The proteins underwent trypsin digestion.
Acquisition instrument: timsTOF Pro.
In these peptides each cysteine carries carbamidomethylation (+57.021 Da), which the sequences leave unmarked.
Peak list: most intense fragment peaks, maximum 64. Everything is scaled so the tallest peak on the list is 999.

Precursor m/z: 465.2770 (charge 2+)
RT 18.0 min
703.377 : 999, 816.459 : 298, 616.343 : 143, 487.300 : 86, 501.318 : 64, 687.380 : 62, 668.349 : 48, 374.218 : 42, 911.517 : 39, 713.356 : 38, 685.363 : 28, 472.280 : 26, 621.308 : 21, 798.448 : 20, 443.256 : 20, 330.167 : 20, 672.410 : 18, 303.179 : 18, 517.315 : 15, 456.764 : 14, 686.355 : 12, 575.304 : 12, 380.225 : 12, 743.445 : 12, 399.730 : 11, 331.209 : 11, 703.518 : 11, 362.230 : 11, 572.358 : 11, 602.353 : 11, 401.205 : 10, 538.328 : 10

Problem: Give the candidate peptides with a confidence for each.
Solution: ILSELAAGR
ID confidence: 0.99

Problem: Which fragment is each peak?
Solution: 703.377 (y(7)), 816.459 (y(8)), 616.343 (y(6)), 487.300 (y(5)), 374.218 (y(4)), 685.363 (y(7)-H2O), 798.448 (y(8)-H2O), 443.256 (b(4)), 330.167 (int(LSE)), 303.179 (y(3)), 456.764 (parent-NH3^2+), 686.355 (y(7)-NH3), 399.730 (y(8)-H2O^2+), 401.205 (int(SELA)), 538.328 (b(5)-H2O)

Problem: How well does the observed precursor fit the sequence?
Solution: Calc. m/z 465.2744, error +5.7 ppm.

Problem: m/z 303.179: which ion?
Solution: That's y(3) at m/z 303.179, in other words the last 3 residues (AGR), charge 1+.

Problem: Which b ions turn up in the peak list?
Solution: b4.

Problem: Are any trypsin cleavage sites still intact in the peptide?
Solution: None present.